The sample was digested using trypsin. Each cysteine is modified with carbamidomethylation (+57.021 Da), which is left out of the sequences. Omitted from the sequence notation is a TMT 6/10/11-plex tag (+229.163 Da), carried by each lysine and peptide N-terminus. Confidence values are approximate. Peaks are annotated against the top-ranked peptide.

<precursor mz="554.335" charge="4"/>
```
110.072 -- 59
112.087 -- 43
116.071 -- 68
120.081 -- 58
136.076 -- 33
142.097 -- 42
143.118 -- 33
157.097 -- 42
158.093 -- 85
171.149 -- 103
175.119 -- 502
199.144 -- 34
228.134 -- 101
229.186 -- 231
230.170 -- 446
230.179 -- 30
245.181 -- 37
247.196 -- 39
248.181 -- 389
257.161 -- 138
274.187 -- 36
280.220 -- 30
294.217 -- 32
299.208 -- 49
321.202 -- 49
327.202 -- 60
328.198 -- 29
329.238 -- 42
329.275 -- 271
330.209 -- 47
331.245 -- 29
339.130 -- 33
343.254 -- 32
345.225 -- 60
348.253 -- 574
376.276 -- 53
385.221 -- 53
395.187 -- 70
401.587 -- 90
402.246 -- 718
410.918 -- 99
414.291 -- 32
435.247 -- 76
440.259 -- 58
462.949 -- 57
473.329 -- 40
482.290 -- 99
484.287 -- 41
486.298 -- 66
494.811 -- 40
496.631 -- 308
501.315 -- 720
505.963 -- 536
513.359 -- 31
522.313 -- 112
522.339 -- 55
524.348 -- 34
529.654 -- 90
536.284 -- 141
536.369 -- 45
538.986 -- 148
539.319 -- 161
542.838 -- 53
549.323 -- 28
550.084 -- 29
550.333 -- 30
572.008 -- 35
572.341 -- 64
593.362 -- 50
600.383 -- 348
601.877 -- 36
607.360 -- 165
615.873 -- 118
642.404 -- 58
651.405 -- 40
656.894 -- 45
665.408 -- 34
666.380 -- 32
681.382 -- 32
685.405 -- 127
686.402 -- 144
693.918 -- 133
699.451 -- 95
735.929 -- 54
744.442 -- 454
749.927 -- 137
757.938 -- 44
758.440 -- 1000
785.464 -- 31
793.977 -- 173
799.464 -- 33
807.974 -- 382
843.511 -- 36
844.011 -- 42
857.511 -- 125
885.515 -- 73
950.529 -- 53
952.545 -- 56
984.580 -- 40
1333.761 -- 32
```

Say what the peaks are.
y1 +R at 175.119; y2 +V at 274.187; y3 +A at 345.225; y4 +G at 402.246; y5 +V at 501.315; y6 +V at 600.383; y7 +V at 699.451; y9 +GE at 885.515; y10 +V at 984.580; b1++ +K at 294.217; b4++ +MNR at 494.811; b4+++ at 330.209; b6++ +LE at 615.873; b6+++ at 410.918; b7++ +V at 665.408; b8++ +G at 693.918; b8+++ at 462.949; b9++ +E at 758.440; b9+++ at 505.963; b10++ +V at 807.974; b10+++ at 538.986; b11++ +V at 857.511; b11+++ at 572.008; y1-NH3 at 158.093; y2-NH3 at 257.161; y3-NH3 at 328.198; y4-NH3 at 385.221; y5-NH3 at 484.287; b4-NH3++ at 486.298; b5-NH3++ at 542.838; b6-NH3++ at 607.360; b7-NH3++ at 656.894; b8-NH3++ at 685.405; b9-NH3++ at 749.927; b10-NH3++ at 799.464; VG internal at 157.097; VV-CO internal at 171.149; VV internal at 199.144; VGA internal at 228.134; VVGA internal at 327.202; immonium R-NH3 at 112.087; cleaved tag at 230.170; b10+++ isotope at 539.319; b11+++ isotope at 572.341

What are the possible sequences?
KMNRLEVGEVVVGAVR - 99%

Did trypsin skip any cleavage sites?
The peptide has 2, after K1 and R4.

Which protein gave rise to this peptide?
Small ribosomal subunit protein bS1 (rpsA, P46228, Synechococcus sp.), residues 190 to 205.

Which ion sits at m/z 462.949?
You are looking at b8+++ at m/z 462.949, which corresponds to the first 8 residues (KMNRLEVG), charge 3+.

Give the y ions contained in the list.
y1, y2, y3, y4, y5, y6, y7, y9 and y10.